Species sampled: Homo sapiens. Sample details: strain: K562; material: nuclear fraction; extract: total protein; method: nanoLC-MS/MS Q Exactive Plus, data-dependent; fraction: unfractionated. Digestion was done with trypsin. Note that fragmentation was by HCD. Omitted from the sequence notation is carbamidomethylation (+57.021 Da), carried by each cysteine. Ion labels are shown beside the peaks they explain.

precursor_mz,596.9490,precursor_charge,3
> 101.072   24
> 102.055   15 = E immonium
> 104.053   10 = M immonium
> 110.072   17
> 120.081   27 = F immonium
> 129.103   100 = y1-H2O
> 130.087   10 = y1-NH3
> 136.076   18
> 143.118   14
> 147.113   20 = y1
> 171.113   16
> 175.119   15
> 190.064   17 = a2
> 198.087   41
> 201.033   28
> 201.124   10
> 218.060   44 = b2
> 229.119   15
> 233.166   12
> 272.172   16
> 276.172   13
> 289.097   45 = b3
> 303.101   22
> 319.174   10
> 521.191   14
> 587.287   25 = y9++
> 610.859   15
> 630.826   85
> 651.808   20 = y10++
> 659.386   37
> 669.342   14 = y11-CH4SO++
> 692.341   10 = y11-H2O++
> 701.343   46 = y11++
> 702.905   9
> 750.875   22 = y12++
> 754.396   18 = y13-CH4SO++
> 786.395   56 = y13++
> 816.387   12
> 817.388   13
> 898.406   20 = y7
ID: GCAVVEFKM(ox)EESMKK, 75% or GCAVVEFKMEESM(ox)KK, 25%
The doubt is over which residue is modified.
Source protein: Heterogeneous nuclear ribonucleoprotein M (HNRNPM, P52272)
Species: Homo sapiens